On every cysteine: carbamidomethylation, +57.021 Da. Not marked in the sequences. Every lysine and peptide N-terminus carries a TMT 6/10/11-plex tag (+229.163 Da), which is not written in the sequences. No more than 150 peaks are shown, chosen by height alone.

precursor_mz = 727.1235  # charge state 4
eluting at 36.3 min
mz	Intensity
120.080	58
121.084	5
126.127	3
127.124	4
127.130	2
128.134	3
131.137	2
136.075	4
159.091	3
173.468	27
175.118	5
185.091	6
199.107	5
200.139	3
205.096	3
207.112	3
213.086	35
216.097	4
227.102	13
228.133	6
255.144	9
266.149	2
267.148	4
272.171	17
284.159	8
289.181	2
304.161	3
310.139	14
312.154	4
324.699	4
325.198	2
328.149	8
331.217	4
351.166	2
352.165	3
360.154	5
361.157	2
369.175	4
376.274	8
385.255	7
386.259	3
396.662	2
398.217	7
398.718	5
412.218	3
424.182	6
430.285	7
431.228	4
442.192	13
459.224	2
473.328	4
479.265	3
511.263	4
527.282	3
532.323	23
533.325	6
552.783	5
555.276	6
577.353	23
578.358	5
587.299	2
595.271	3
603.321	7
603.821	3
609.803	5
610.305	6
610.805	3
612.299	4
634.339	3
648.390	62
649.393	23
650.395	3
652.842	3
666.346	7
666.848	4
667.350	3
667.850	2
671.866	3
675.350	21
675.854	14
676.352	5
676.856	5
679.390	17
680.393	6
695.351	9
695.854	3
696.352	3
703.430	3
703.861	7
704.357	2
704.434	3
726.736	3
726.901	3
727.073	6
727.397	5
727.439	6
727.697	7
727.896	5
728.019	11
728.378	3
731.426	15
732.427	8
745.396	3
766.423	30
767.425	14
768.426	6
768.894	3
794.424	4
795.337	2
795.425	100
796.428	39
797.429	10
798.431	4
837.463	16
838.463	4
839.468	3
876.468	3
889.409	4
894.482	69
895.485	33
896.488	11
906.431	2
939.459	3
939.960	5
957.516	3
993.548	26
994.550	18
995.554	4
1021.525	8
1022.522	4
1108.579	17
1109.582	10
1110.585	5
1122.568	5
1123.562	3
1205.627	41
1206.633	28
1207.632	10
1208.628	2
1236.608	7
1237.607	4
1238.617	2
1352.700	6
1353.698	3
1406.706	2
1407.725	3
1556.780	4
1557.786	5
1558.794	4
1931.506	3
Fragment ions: b5 795.425, y8 894.482, b4 648.390, Imm-F 120.080, y11 1205.627, b5 iso1 796.428, internal-PD 213.086, y8 iso1 895.485, y6 766.423, y11 iso1 1206.633, y9 993.548, b4 iso1 649.393, b3 577.353, y4 532.323, y9 iso1 994.550, y5 679.390, y10 1108.579, y2 272.171, y7 837.463, b5-CH4SO 731.426, a5 767.425, internal-PET-H2O 310.139, internal-PETN 442.192, internal-PE 227.102, y8 iso2 896.488, b5 iso2 797.429, y10 iso1 1109.582, y11 iso2 1207.632, y2-NH3 255.144, internal-PET 328.149, b5-CH4SO iso1 732.427, b7 1021.525, b2 430.285, y11++ 603.321, b9 1236.608, y3 385.255, y4 iso1 533.325, internal-PD-CO 185.091, y12 1352.700, internal-NI 228.133, internal-PETNI 555.276, y5 iso1 680.393, a5 iso1 768.426, internal-FPD 360.154, internal-PE-CO 199.107, b3 iso1 578.358, Imm-F iso1 121.084, y1 175.118, y14 iso1 1557.786, b8 1122.568, y10 iso2 1110.585, b7 iso1 1022.522, b1 331.217, internal-TN 216.097, y14 1556.780, b5 iso3 798.431, internal-PETNIG 612.299, b9 iso1 1237.607, internal-PDVG 369.175, tag reporter 127.124, internal-PDV 312.154, y7 iso1 838.463, y9 iso2 995.554, y14 iso2 1558.794, y3 iso1 386.259, internal-GF 205.096, y12 iso1 1353.698, b7-CH4SO 957.516, tag reporter 126.127, tag reporter 128.134, y11++ iso1 603.821, internal-NI-CO 200.139, y8-H2O 876.468, b4 iso2 650.395, internal-GFF 352.165, y7 iso2 839.468, b8 iso1 1123.562, internal-FPD iso1 361.157, internal-FPDV 459.224, tag reporter 127.130, tag reporter 131.137, y11 iso3 1208.628, b9 iso2 1238.617, b11 1406.706
Proposed peptides:
#1 TVFAM[Oxidation]PETNIGFFPDVGASFFLPR | very high, 99%
Molecular formula: C135[13C]4H202N29[15N]O36S
Precursor error: -2.6 ppm
Intensity explained: 77%
Bond coverage: 22 of 23
From protein: 3-hydroxyisobutyryl-CoA hydrolase (CTHT_0061360, G0SFA5)
Residues: 205-228
Species: Chaetomium thermophilum

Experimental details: Sample: Thermochaetoides thermophila. Experimental condition: strain: CGMCC 3.17990; material: mycelium; medium: CCM medium; time: 3 days growth; temperature: 30, 50 and 55 °C mixed in one TMT set; fraction: 5. Enzyme: trypsin. Mass spectrometer Q Exactive Plus, fragmentation HCD.